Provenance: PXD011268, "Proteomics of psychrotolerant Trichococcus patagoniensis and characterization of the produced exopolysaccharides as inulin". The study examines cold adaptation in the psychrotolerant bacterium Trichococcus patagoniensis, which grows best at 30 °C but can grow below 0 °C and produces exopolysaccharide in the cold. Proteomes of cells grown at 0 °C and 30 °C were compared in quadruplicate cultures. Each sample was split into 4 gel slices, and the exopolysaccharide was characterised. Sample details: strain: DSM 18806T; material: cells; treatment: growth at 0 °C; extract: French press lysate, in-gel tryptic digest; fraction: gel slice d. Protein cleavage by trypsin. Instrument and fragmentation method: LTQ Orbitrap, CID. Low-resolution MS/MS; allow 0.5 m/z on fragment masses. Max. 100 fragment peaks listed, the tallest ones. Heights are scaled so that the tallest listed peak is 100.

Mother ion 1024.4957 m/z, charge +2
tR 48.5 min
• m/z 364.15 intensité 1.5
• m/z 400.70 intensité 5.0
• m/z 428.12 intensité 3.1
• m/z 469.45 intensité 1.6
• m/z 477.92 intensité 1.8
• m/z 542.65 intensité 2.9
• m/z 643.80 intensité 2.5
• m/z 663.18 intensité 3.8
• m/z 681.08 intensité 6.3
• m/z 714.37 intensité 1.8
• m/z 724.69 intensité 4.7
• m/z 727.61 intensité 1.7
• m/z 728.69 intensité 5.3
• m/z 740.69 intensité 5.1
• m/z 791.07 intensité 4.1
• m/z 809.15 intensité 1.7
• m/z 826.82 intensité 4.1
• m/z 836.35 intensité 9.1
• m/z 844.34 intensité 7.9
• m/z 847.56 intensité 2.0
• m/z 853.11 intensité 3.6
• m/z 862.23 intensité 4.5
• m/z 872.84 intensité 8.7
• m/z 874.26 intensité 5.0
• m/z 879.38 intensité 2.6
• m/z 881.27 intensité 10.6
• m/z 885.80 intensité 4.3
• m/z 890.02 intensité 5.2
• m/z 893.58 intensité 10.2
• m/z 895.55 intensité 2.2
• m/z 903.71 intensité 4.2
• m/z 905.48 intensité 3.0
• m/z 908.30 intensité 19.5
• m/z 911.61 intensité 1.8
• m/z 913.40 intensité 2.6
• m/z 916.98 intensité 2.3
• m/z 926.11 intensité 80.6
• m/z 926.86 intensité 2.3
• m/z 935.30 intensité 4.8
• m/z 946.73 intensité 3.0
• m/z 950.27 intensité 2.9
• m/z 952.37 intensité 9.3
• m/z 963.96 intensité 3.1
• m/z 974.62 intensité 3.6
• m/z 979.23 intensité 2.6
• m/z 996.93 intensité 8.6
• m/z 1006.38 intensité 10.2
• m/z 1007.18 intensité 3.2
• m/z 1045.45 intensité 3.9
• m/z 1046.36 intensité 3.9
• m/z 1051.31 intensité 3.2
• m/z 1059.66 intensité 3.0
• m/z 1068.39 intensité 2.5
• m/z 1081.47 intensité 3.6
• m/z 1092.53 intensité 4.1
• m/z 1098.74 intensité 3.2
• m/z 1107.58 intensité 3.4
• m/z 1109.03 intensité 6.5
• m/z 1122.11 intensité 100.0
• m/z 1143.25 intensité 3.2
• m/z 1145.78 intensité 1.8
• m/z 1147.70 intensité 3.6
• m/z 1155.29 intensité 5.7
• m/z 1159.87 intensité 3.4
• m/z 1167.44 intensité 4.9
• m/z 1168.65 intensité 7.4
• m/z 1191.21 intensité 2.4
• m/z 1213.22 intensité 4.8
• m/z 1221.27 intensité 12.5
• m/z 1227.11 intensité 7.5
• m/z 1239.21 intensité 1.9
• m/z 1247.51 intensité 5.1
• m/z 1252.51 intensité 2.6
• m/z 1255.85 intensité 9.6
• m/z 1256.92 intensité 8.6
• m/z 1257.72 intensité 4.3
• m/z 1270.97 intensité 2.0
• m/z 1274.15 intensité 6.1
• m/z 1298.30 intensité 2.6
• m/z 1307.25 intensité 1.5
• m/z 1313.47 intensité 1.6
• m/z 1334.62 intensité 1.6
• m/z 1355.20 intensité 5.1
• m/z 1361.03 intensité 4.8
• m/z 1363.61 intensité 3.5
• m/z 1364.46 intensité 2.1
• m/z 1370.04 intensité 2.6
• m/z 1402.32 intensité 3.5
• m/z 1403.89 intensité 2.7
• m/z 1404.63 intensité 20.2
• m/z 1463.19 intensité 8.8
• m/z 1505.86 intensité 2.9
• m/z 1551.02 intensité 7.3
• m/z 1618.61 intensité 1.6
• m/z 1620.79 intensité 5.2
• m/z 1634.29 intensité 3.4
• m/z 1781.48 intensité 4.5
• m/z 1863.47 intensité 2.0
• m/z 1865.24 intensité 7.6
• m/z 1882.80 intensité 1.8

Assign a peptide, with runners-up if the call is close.
ELTIKELVPYAFTDM[Oxidation]DM[Oxidation] 0.99

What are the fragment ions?
y9 (1122.11), b8 (926.11), b12 (1404.63), b8-H2O (908.30), y10 (1221.27), b9-NH3 (1006.38), y12 (1463.19), b14 (1620.79), y7 (862.23), y6 (791.07), y5 (643.80)

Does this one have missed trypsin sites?
Missed cleavages: 1; C-terminal to K5.

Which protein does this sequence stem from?
Cytidine deaminase (C8U37_105107, A0A2T5IN27), residues 116 to 132.

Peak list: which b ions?
b8, b12 and b14.